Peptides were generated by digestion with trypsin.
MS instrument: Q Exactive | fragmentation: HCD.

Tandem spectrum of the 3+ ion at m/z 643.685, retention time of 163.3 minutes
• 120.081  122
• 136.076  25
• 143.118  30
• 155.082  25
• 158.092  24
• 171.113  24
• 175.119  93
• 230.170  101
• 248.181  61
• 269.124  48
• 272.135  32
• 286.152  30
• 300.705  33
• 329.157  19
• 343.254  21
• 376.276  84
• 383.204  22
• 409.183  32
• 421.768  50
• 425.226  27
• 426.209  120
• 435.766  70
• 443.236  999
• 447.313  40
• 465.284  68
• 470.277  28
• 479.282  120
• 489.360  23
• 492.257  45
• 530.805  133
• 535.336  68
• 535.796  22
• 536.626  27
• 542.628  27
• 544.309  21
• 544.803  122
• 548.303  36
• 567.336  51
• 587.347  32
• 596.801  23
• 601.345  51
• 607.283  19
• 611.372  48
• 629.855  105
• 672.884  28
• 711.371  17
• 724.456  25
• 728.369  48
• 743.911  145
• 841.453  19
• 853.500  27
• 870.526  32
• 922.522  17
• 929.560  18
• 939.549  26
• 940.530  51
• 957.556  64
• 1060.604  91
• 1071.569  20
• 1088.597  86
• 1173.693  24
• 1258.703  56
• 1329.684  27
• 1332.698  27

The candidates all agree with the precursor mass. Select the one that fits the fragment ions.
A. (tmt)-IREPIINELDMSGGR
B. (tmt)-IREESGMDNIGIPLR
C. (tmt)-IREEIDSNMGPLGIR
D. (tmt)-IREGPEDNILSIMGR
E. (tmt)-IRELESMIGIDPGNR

E. Match counts for b and y ions: 2 for A, 2 for B, 4 for C, 2 for D and 15 for E.

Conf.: 99%
Annotated peaks: 143.118 is IG-CO internal | 155.082 is PG internal | 158.092 is y1-NH3 | 171.113 is IG internal | 175.119 is y1 | 230.170 is whole tag | 269.124 is PGN internal | 272.135 is y2-NH3 | 286.152 is RE internal | 329.157 is y3-NH3 | 343.254 is b1 | 425.226 is y4-H2O | 426.209 is y4-NH3 | 435.766 is b5++ | 443.236 is y4 | 470.277 is b6-H2O++ | 479.282 is b6++ | 535.796 is b7-H2O++ | 544.803 is b7++ | 601.345 is b8++ | 611.372 is b3-NH3 | 629.855 is b9++ | 724.456 is b4-NH3 | 728.369 is y7 | 743.911 is b11++ | 841.453 is y8 | 853.500 is b5-NH3 | 870.526 is b5 | 929.560 is a6 | 939.549 is b6-H2O | 940.530 is b6-NH3 | 957.556 is b6 | 1060.604 is a7 | 1071.569 is b7-NH3 | 1088.597 is b7 | 1258.703 is b9